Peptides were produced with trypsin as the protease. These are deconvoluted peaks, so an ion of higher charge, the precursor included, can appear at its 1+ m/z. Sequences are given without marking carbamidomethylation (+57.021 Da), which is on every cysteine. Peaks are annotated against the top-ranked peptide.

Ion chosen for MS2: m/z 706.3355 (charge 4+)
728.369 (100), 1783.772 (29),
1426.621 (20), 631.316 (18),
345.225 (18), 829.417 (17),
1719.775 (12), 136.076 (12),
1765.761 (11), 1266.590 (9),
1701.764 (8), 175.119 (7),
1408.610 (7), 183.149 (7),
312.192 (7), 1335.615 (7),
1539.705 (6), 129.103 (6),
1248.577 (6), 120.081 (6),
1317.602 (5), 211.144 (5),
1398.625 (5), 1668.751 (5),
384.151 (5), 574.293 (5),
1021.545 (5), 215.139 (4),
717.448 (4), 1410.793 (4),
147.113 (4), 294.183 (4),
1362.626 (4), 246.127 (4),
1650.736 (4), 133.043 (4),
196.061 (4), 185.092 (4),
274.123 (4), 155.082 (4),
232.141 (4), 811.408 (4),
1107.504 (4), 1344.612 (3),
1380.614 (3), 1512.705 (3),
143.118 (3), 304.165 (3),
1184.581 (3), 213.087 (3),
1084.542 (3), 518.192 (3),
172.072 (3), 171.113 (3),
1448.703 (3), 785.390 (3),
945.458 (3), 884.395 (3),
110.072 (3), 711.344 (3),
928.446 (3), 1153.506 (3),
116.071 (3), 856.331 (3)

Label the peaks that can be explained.
y1 175.119
y2 232.141
y3 345.225
y5 574.293
y6 631.316
y7 728.369
y8 829.417
y22 3+ 811.408
b7 856.331
b10 1153.506
b11 1266.590
b12 1426.621
b13 1539.705
b14 1668.751
b15 1783.772
y7-NH3 711.344
y10-H2O 1021.545
b2-CH4SO 213.087
b11-H2O 1248.577
b12-CH4SO 1362.626
b12-H2O 1408.610
b14-H2O 1650.736
b15-CH4SO 1719.775
b15-H2O 1765.761
a12 1398.625
IG-CO internal 143.118
PG internal 155.082
IG internal 171.113
GN internal 172.072
PL-CO internal 183.149
PS internal 185.092
PL internal 211.144
LT internal 215.139
LC-CO internal 246.127
LC internal 274.123
PLT-H2O internal 294.183
PLT internal 312.192
PGND internal 384.151
CIED internal 518.192
Imm-H 110.072
Imm-C(cam) 133.043

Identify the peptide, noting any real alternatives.
EM(ox)NDGHRPSLLCIEDPLTPGNDIGR (0.99)

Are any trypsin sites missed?
None present.

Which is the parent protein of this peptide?
polynucleotide adenylyltransferase (LOC118277320, A0A9R0DFX8, Spodoptera frugiperda), residues 345 to 369; number of other genes with the same peptide: 2.

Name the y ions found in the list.
y1, y2, y3, y5, y6, y7, y8 and y22.